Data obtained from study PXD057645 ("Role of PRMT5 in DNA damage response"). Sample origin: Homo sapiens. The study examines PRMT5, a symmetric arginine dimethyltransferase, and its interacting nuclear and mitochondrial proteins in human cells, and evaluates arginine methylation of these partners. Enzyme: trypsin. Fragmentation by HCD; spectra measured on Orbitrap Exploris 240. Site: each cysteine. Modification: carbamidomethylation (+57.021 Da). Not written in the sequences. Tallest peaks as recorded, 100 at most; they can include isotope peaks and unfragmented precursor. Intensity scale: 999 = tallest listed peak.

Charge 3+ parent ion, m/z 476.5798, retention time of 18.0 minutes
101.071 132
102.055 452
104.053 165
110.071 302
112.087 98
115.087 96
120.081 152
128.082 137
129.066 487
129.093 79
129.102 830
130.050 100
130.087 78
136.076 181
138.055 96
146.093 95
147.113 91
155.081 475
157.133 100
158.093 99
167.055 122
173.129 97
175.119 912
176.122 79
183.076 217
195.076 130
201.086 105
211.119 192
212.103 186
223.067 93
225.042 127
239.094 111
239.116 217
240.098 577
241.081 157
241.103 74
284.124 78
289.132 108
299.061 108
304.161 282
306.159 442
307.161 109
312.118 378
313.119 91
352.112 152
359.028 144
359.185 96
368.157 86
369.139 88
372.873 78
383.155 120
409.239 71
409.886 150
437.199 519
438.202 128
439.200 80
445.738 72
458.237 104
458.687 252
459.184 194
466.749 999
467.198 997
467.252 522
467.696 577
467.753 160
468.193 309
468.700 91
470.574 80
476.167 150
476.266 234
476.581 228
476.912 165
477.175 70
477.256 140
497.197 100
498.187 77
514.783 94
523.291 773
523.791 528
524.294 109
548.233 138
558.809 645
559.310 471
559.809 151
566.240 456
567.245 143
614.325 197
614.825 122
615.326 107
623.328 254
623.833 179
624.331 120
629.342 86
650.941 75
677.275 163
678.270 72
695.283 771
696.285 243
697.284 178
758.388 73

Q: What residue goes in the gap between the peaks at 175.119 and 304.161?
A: Here the gap is 129.042, a match for glutamate (E) with its residue mass of 129.043.

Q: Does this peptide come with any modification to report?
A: Yes. Reportable: cyclisation to pyroglutamate on the N-terminus.

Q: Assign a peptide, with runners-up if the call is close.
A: [-17.0265]-QAEAISKRQEER
Confidence in the match: 99%

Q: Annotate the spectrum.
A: 101.071 -> imm. Q | 102.055 -> imm. E | 112.087 -> imm. R-NH3 | 155.081 -> a2 | 158.093 -> y1-NH3 | 175.119 -> y1 | 176.122 -> y1 isotope | 183.076 -> b2 | 284.124 -> a3 | 304.161 -> y2 | 312.118 -> b3 | 313.119 -> b3 isotope | 359.185 -> y5^2+ | 372.873 -> y9^3+ | 383.155 -> b4 | 458.237 -> y7-NH3^2+ | 466.749 -> y7^2+ | 467.252 -> y7^2+ isotope | 467.753 -> y7^2+ 2nd isotope | 470.574 -> p-H2O^3+ | 476.581 -> p^3+ | 476.912 -> p^3+ isotope | 514.783 -> y8-NH3^2+ | 523.291 -> y8^2+ | 523.791 -> y8^2+ isotope | 524.294 -> y8^2+ 2nd isotope | 558.809 -> y9^2+ | 559.310 -> y9^2+ isotope | 559.809 -> y9^2+ 2nd isotope | 566.240 -> b6-NH3 | 567.245 -> b6-NH3 isotope | 614.325 -> y10-H2O^2+ | 614.825 -> y10-H2O^2+ isotope | 615.326 -> y10-H2O^2+ 2nd isotope | 623.328 -> y10^2+ | 623.833 -> y10^2+ isotope | 624.331 -> y10^2+ 2nd isotope